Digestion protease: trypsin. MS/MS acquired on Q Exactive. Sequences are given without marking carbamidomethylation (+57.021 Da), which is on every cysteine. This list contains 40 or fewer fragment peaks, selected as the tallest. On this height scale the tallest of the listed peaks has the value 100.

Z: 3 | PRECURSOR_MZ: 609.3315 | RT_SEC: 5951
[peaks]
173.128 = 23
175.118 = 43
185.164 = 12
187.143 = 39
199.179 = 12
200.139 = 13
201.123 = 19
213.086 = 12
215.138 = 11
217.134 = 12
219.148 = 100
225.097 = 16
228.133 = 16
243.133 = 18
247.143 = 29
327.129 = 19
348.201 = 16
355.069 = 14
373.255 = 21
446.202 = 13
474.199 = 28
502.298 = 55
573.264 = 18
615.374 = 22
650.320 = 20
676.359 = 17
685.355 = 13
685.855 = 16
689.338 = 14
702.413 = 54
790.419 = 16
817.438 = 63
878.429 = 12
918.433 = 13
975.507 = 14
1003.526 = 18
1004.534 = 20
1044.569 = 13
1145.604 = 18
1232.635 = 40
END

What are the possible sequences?
* VFPLHSTNIDSIEVVR: very strong, 99%

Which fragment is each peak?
{"SI-CO internal": 173.128, "y1": 175.118, "NI-CO internal": 200.139, "SI internal": 201.123, "IE-CO internal": 215.138, "a2": 219.148, "HS internal": 225.097, "NI internal": 228.133, "IE internal": 243.133, "b2": 247.143, "PLH internal": 348.201, "y3": 373.255, "y4": 502.298, "y5": 615.374, "PLHSTN internal": 650.320, "y12-H2O++": 676.359, "y12++": 685.355, "y12++ isotope": 685.855, "y6": 702.413, "y14++": 790.419, "y7": 817.438, "y9": 1044.569, "y10": 1145.604, "y11": 1232.635}

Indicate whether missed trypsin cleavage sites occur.
None present.

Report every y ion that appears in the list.
y1, y3, y4, y5, y6, y7, y9, y10, y11, y12 and y14.

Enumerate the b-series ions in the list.
b2.